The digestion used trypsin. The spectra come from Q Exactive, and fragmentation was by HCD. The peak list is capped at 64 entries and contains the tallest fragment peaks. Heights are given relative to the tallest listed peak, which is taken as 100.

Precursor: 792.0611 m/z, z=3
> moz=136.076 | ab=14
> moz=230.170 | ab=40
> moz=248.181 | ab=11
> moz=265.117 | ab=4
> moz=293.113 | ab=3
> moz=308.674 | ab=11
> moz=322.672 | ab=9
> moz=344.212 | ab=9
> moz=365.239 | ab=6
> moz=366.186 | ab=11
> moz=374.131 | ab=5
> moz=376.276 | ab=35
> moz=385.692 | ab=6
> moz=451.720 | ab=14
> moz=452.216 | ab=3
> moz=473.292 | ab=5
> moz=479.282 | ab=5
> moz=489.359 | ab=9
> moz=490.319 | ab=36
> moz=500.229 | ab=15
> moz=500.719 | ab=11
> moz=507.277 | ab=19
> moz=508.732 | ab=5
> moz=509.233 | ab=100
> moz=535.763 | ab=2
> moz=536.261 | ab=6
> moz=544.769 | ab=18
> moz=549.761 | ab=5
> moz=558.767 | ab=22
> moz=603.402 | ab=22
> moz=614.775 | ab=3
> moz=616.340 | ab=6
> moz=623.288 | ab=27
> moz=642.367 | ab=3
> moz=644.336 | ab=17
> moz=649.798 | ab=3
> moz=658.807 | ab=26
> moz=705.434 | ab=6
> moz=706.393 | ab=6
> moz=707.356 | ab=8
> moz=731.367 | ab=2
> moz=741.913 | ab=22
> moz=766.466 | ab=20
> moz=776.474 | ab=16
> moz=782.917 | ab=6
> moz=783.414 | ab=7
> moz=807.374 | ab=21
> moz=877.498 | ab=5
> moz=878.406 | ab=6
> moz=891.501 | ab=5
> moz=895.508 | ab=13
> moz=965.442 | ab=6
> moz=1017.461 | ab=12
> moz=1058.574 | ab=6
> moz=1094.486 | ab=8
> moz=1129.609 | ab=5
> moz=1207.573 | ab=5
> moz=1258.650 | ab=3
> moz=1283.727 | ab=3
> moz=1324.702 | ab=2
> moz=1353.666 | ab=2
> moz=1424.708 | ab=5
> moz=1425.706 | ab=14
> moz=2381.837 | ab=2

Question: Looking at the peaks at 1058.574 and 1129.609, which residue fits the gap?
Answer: The spacing comes out at 71.035. That corresponds to alanine (A), residue mass 71.037.

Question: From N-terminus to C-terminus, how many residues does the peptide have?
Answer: 16 residues.

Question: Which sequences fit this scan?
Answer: [TMT6plex]-NYHSGNDVEAYEYLNK[TMT6plex]
Est. probability: 99%

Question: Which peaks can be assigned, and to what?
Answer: 136.076 is imm. Y, 230.170 is cleaved tag, 265.117 is internal-YE-28, 293.113 is internal-YE, 322.672 is b3^2, 344.212 is b1, 366.186 is b4^2, 374.131 is internal-SGND, 376.276 is y1, 385.692 is b5-18^2, 451.720 is b6^2, 473.292 is y2-17, 479.282 is a2, 490.319 is y2, 500.229 is b7-18^2, 500.719 is b7-17^2, 507.277 is b2, 509.233 is b7^2, 549.761 is b8-18^2, 558.767 is b8^2, 603.402 is y3, 614.775 is b9-17^2, 616.340 is a3, 623.288 is b9^2, 644.336 is b3, 649.798 is b10-18^2, 658.807 is b10^2, 731.367 is b4, 766.466 is y4, 877.498 is y5-18, 895.508 is y5, 1017.461 is b7, 1058.574 is y6, 1129.609 is y7, 1258.650 is y8

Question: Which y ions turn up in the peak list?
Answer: y1, y2, y3, y4, y5, y6, y7 and y8.

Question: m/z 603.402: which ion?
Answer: The peak at m/z 603.402 comes from y3, that is, the last 3 residues (LNK), charge 1+.